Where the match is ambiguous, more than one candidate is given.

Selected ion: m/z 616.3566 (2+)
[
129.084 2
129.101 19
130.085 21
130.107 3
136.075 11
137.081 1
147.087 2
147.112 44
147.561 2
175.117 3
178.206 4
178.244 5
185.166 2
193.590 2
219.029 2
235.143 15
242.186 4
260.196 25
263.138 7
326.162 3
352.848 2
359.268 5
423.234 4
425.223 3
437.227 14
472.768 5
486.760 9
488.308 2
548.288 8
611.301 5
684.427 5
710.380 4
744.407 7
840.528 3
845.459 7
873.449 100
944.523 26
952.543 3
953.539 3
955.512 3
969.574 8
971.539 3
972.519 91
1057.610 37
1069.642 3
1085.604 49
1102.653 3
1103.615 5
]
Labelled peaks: 873.449 b7+, 972.519 b8+, 1085.604 b9+, 147.112 y1+, 1057.610 a9+, 944.523 a8+, 260.196 y2+, 130.085 y1-NH3+, 129.101 y1-H2O+, 235.143 a2+, 437.227 b7++, 136.075 immonium Y, 486.760 b8++, 548.288 b4+, 969.574 y8+, 263.138 b2+, 744.407 b6+, 359.268 y3+, 684.427 y6+, 242.186 y2-H2O+, 840.528 y7+, 953.539 y8-NH3+ M+1, 952.543 y8-NH3+, 488.308 y4+
Sequence: YVERPVEVIK
ID confidence: 99%
PTMs: none
Theoretical neutral mass: 1230.6972 Da
Mass error: +1.2 ppm
Matched intensity: 87%
Cleavages seen: 7 of 9
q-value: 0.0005
Neutral mass: 1230.699 Da

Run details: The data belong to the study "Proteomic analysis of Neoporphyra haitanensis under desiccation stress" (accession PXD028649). Origin (species): Pyropia haitanensis. Freeze-dried thalli lysed in SDT buffer, acetone-precipitated, trypsin-digested, desalted; peptides fractionated and analysed by nano-LC (Easy-nLC 1200, PepMap C18) MS/MS on an Orbitrap Fusion Lumos; label-free quantification. Sample conditions: material: thalli; treatment: desiccation to 5% relative water content. The protease here was trypsin. Run on Orbitrap Fusion Lumos, fragmented with HCD.